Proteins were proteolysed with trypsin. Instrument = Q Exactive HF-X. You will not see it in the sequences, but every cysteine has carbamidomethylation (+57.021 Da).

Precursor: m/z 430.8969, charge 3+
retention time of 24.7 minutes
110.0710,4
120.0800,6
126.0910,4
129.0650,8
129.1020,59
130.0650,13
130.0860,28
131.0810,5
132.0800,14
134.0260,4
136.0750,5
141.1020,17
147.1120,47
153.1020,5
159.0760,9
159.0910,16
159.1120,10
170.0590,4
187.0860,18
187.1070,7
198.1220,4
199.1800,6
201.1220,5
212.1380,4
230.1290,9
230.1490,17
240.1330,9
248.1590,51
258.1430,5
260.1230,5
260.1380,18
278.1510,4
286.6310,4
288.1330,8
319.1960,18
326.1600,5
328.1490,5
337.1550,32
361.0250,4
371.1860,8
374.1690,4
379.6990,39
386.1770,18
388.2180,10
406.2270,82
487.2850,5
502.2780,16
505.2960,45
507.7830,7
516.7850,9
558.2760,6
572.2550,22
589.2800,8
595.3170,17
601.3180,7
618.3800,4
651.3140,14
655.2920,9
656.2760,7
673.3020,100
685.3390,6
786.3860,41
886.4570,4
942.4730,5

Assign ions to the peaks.
y1	147.11
y2	248.16
y3	319.20
y4	406.23
y5	505.30
y6	618.38
y9^2	502.28
y10^2	595.32
b2	288.13
b4	558.28
b5	673.30
b5^2	337.16
b6	786.39
y1-18	129.10
y1-17	130.09
y2-18	230.15
y4-18	388.22
y5-18	487.29
b5-18	655.29
b5-17	656.28
b5-18^2	328.15
a2	260.14
internal-SA-28	131.08
internal-SA	159.08
internal-VS-28	159.11
internal-VS	187.11
internal-VSA-18	240.13
internal-VSA	258.14
internal-SAT	260.12
internal-RND	386.18
internal-WRND	572.26
immonium W	159.09

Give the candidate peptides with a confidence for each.
TWRNDLVSATK
Estimated confidence: 0.99